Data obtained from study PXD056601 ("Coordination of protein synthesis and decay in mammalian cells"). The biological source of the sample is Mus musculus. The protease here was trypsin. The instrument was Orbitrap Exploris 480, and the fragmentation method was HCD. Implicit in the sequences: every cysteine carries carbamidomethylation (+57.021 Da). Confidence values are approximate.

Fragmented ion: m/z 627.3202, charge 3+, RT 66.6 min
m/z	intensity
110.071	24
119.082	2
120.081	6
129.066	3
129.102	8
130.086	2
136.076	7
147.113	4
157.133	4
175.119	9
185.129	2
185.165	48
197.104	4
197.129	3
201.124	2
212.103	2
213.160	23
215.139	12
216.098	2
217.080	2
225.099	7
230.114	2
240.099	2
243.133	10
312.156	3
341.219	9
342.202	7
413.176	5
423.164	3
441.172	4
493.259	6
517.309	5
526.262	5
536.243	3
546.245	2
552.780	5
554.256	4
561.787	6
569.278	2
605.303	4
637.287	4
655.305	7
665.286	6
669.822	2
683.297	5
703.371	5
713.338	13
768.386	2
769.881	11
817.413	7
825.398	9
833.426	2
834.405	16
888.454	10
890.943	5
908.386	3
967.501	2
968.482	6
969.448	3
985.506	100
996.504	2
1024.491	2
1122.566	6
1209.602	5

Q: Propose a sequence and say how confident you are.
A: VLELSESHPANGEQTIR
Match confidence: 0.99
Competing matches: -

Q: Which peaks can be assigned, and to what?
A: 985.51 (y_9) | 185.17 (a_2) | 110.07 (Imm-H) | 213.16 (b_2) | 834.41 (y_15++) | 713.34 (y_13++) | 215.14 (internal TI) | 769.88 (y_14++) | 243.13 (internal LE) | 888.45 (y_8) | 825.40 (y_15-H2O++) | 175.12 (y_1) | 817.41 (y_7) | 225.10 (internal SH) | 342.20 (b_3) | 493.26 (y_9++) | 968.48 (y_9-NH3) | 1122.57 (y_10) | 561.79 (y_10++) | 703.37 (y_6) | 552.78 (y_10-H2O++) | 1209.60 (y_11) | 517.31 (y_4) | 890.94 (y_16++) | 441.17 (internal SESH) | 605.30 (y_11++) | 197.10 (internal SH-CO) | 197.13 (internal TI-H2O) | 217.08 (internal SE) | 669.82 (y_12++) | 212.10 (internal QT-H2O) | 230.11 (internal QT) | 967.50 (y_9-H2O) | 201.12 (internal LS)